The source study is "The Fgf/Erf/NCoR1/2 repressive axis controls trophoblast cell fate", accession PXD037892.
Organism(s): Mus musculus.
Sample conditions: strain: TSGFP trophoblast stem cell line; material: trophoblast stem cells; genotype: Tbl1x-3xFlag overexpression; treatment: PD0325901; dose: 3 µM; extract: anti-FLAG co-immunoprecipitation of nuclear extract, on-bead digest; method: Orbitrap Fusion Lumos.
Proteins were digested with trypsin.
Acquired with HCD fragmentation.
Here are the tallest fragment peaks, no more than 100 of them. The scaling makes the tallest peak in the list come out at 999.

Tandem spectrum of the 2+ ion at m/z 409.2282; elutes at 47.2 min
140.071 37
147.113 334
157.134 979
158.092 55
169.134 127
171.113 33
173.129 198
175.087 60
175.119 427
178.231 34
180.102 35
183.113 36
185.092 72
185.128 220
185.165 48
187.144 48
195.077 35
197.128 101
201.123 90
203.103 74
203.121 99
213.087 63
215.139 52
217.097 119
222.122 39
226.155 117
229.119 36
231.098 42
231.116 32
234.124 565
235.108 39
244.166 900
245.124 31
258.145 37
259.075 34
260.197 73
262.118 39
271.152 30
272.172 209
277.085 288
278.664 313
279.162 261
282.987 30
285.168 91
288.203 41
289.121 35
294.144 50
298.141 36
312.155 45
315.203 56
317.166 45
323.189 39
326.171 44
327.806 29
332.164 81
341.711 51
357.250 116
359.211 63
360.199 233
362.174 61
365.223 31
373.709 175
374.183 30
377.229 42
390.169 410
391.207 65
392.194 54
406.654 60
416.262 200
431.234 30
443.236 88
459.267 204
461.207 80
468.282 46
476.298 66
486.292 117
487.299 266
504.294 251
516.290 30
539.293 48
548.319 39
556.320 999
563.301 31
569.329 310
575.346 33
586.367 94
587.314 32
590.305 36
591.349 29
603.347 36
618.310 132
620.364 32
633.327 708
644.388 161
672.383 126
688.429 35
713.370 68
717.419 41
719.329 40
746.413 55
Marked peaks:
147.11 → y1 +K
244.17 → y2 +P
357.25 → y3 +I
486.29 → y4 +E
633.33 → y5 +M[Oxidation]
317.17 → y5^2
746.41 → y6 +I
373.71 → y6^2
185.13 → b2 +AI
332.16 → b3 +M[Oxidation]
461.21 → b4 +E
226.16 → y2-H2O
468.28 → y4-H2O
569.33 → y5-CH4SO
285.17 → y5-CH4SO^2
341.71 → y6-CH4SO^2
157.13 → a2
377.23 → precursor-CH4SO^2
390.17 → IM[Oxidation]E internal
Possible sequences:
- AIM[Oxidation]EIPK [0.99]
Elemental formula: C36H64N8O11S
Monoisotopic mass: 816.4415 Da
Error: +0.4 ppm
Share of listed intensity explained: 38%
Backbone bonds with an ion: 6 of 6
Species: Mus musculus
Measured neutral mass: 816.442 Da
Residues whose order the peaks leave open: none